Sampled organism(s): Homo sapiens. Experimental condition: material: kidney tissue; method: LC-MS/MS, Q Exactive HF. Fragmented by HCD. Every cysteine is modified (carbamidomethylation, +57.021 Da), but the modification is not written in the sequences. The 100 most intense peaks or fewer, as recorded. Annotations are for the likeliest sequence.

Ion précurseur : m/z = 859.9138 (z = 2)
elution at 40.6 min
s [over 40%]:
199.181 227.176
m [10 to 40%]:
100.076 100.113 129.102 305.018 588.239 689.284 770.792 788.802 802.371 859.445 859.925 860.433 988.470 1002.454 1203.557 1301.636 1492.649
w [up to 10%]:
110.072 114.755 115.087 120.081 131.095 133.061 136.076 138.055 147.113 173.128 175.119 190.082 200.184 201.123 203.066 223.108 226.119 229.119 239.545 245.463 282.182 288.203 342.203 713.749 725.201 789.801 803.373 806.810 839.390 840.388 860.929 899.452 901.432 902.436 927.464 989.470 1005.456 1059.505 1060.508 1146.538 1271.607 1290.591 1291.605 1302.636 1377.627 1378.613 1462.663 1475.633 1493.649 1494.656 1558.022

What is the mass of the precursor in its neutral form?
1717.813 Da, the result of (m/z minus 1.00728) times 2.

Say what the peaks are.
133.061 [y1 +N], 190.082 [y2 +G], 588.239 [y6], 689.284 [y7 +T], 802.371 [y8 +L], 901.432 [y9 +V], 988.470 [y10 +S], 1059.505 [y11 +A], 1146.538 [y12 +S], 1203.557 [y13 +G], 1290.591 [y14 +S], 1377.627 [y15 +S], 1492.649 [y16 +D], 227.176 [b2 +LI], 342.203 [b3 +D], 1475.633 [y16-NH3], 899.452 [b10-H2O], 199.181 [a2], 201.123 [internal ID-CO], 203.066 [internal DS], 229.119 [internal ID], 110.072 [imm. H], 200.184 [a2 13C], 803.373 [y8 13C], 902.436 [y9 13C], 989.470 [y10 13C], 1060.508 [y11 13C], 1291.605 [y14 13C], 1493.649 [y16 13C], 1494.656 [y16 13C2]

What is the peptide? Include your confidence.
LIDSSGSASVLTHSSSGN
Certainty: almost certain

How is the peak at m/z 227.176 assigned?
For m/z 227.176, the assignment is b2: the first 2 residues (LI), charge 1+.

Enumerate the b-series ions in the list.
b2 and b3.

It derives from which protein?
Oxysterol-binding protein-related protein 9 (OSBPL9, Q96SU4), residues 311 to 328.

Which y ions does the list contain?
y1, y2, y6, y7, y8, y9, y10, y11, y12, y13, y14, y15 and y16.